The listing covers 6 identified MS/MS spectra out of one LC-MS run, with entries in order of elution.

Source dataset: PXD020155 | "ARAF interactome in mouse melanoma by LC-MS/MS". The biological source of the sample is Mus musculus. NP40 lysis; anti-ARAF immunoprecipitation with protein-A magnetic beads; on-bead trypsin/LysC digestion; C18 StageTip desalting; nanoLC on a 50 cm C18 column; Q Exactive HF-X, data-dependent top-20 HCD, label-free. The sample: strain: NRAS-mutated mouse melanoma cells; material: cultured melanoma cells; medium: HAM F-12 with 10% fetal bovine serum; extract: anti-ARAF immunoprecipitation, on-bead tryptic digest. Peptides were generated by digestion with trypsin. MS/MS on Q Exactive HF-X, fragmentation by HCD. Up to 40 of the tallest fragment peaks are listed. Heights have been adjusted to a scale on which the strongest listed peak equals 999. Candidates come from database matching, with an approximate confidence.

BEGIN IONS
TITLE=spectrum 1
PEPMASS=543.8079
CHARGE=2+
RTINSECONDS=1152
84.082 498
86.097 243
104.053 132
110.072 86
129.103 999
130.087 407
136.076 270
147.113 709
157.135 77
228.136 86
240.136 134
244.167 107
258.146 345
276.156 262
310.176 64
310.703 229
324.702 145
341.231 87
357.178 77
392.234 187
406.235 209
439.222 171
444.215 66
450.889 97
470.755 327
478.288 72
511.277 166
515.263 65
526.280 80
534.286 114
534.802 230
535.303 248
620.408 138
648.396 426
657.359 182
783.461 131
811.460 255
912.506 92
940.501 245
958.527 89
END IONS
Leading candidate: LARHGLYEK
Confidence: 99%
Competing matches: none found
Modified residues: none
Chemical formula: C49H79N15O13
Protein's organism: Mus musculus
Measured neutral mass: 1085.601 Da
Annotation:
y1-H2O	129.103
y1	147.113
Imm-K-NH3	84.082
b6	648.396
y1-NH3	130.087
y2-H2O	258.146
b8²⁺	470.755
Imm-Y	136.076
y2	276.156
b7	811.460
prec-H2O²⁺ M+1	535.303
b8	940.501
Imm-L/I	86.097
prec-H2O²⁺	534.802
b7²⁺	406.235
y3	439.222
b6²⁺	324.702
a7	783.461
a8	912.506
b3	341.231
Imm-H	110.072
a2	157.135
b4	478.288

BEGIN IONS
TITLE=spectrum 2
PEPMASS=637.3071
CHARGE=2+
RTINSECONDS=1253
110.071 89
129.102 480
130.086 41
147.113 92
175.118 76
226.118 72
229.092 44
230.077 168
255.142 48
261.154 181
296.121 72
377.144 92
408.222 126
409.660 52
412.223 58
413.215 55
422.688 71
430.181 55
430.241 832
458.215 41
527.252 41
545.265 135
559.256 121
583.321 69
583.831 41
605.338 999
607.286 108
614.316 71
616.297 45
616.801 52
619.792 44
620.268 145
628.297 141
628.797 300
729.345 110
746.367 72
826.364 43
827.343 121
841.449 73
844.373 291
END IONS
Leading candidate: (+42.01)-MQRRDDPASR
Confidence: 99%
Competing matches: none found
Modified residues: acetylation on the N-terminus
Chemical formula: C49H84N20O18S
Protein's organism: Mus musculus
Measured neutral mass: 1272.600 Da
Annotation:
y4	430.241
b6	844.373
prec-H2O²⁺	628.297
y5	545.265
b6-NH3	827.343
b5	729.345
y1	175.118
b6²⁺	422.688
b4	614.316
y4-NH3	413.215
b6-H2O	826.364
y5-H2O	527.252
b3	458.215

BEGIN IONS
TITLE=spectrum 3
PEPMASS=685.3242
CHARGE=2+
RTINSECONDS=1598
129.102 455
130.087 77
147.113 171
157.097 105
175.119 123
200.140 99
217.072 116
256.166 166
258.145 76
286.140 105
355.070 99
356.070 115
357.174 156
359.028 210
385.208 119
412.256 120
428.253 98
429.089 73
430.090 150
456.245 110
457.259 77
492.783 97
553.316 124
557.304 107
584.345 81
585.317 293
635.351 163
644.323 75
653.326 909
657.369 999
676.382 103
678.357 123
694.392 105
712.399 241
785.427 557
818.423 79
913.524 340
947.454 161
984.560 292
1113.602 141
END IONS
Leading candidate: FADRSQLEM(+15.99)EK
Confidence: 90%
Competing matches: none found
Modified residues: oxidation on M9
Chemical formula: C57H92N16O21S
Protein's organism: Mus musculus
Measured neutral mass: 1368.634 Da
Annotation:
prec-CH4SO²⁺	653.326
y1-H2O	129.102
y1	147.113
b8	947.454
b7	818.423
y1-NH3	130.087
y2-H2O	258.145

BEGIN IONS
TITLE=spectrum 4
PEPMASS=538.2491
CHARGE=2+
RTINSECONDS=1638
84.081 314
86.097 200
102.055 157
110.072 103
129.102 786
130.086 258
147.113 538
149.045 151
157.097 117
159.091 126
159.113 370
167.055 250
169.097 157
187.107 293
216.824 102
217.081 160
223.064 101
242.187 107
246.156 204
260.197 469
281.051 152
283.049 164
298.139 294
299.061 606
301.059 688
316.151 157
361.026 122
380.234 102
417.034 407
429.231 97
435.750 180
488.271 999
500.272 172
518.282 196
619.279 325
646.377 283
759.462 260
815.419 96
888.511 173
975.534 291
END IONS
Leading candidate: VGGGWGNSDAR
Confidence: 90%
Competing matches: none found
Modified residues: none
Chemical formula: C44H66N16O16
Protein's organism: Mus musculus
Measured neutral mass: 1074.484 Da
Annotation:
a2	129.102
y6	619.279
y2	246.156
Imm-W	159.091
b2	157.097
Probable co-eluting peptide: VSELKEELK (2+), giving y1 147.113, b2 187.107, y2 260.197, b3 316.151, b4 429.231, y4 518.282, y5 646.377, y6 759.462, b7 815.419, y8 975.534

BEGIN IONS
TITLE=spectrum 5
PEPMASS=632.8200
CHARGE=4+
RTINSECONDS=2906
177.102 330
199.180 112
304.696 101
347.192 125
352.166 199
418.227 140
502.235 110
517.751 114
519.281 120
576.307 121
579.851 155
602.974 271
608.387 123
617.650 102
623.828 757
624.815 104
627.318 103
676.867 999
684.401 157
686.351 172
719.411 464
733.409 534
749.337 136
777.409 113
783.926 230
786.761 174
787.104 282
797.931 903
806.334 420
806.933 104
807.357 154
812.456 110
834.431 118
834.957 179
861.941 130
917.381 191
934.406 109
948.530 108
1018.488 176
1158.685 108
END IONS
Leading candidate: LLEEERRLQGQLEQGDDTAAEK
Confidence: 90%
Competing matches: none found
Modified residues: none
Chemical formula: C104H174N32O41
Protein's organism: Mus musculus
Measured neutral mass: 2527.251 Da
Annotation:
b11²⁺	676.867
b13²⁺	797.931
b12²⁺	733.409
y9-NH3	917.381
y4	418.227
y7	749.337
y3	347.192
y5	519.281
a2	199.180
y9	934.406

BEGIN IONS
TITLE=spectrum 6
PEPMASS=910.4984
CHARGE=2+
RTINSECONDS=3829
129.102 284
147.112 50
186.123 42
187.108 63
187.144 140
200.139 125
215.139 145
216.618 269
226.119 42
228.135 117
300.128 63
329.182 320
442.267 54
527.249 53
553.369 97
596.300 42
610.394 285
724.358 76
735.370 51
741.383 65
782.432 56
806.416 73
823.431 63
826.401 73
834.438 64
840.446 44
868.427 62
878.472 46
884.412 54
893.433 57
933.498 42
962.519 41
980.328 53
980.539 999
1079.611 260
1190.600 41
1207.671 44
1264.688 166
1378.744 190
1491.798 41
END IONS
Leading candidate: TLNINGQVPTGDGPPLVK
Confidence: 99%
Competing matches: none found
Modified residues: none
Chemical formula: C80H134N22O26
Protein's organism: Mus musculus
Measured neutral mass: 1818.982 Da
Annotation:
y10	980.539
b3	329.182
y6	610.394
y1-H2O	129.102
y11	1079.611
y14	1378.744
y13	1264.688
b2	215.139
a2	187.144
internal-LN-CO	200.139
internal-LN	228.135
y5	553.369
b7-NH3	724.358
b7	741.383
internal-NGQ	300.128
b8-NH3	823.431
y8	782.432
b4	442.267
y1	147.112
b8	840.446
y12	1207.671
b6-NH3	596.300
y15	1491.798
y10-H2O	962.519